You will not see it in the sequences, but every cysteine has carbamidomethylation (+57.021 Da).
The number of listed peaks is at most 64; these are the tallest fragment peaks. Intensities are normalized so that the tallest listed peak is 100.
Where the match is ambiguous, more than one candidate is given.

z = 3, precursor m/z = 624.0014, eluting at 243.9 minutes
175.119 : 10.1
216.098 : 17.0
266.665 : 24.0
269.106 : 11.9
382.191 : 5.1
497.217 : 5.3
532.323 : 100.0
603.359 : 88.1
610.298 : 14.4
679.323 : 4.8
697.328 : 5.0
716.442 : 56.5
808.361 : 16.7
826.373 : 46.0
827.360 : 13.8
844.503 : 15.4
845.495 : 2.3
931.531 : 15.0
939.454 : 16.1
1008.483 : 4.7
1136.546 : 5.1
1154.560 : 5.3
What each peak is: 532.323 [y4+], 603.359 [y5+], 716.442 [y6+], 826.373 [b7+], 266.665 [y4++], 216.098 [int(SQ)], 808.361 [b7-H2O+], 939.454 [b8+], 844.503 [y7+], 931.531 [y8+], 610.298 [b5+], 269.106 [b2+], 175.119 [y1+], 1154.560 [b10+], 497.217 [b4+], 382.191 [b3+], 1136.546 [b10-H2O+], 697.328 [b6+], 679.323 [b6-H2O+], 1008.483 [b9-H2O+]
Top hit: MHLDLSELSQLAPIFR, 99%
Modified residues: none
Bond coverage: 12 of 15
From protein: Chromosome partitioning protein (PP_0694, Q88Q04)
Measured neutral mass: 1868.982 Da

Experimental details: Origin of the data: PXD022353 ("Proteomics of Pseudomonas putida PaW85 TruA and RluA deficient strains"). Source species: Pseudomonas putida KT2440. Sample details: strain: PaW85 (KT2440 isogenic); material: whole cells; genotype: rluA deletion; medium: M9 glucose + casamino acids; time: mid-log phase. Proteolysis was carried out with trypsin. Analysis was carried out on LTQ Orbitrap XL.